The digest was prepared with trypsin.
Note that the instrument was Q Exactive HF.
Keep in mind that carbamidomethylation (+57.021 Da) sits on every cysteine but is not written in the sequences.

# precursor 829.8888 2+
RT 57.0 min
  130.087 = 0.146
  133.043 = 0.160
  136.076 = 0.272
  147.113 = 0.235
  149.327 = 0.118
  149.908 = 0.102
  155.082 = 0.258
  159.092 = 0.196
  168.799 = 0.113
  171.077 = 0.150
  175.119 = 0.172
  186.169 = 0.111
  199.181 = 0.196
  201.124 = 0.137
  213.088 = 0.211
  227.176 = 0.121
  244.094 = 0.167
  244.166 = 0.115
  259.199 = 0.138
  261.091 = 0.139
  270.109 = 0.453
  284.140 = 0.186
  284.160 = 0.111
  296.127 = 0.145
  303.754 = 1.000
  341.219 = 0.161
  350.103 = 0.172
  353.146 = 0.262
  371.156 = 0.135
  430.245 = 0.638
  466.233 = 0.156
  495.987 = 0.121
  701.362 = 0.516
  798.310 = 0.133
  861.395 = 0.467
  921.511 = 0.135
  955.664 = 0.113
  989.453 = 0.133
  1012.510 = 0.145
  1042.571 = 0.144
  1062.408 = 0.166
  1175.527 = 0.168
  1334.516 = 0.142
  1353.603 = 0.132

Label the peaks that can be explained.
y1 +K at 147.11, y3 +PW at 430.25, y6 +PSS at 701.36, y7 +C at 861.40, y8 +Q at 989.45, y9 +W at 1175.53, b2 +GP at 155.08, b3 +D at 270.11, b4 +T at 371.16, y1-NH3 at 130.09, b4-H2O at 353.15, b5-H2O at 466.23, internal PD at 213.09, internal PW at 284.14, Imm-C(cam) at 133.04, Imm-W at 159.09

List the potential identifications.
GPDTLWQCPSSPWK
Confidence: 0.99

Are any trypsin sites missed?
Missed cleavages: none.

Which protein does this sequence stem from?
Scavenger receptor cysteine-rich type 1 protein M130 (CD163, A0A9L0SDX4), residues 920 to 933.

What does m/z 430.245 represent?
Peak at m/z 430.245, assigned y3: the last 3 residues (PWK), charge 1+.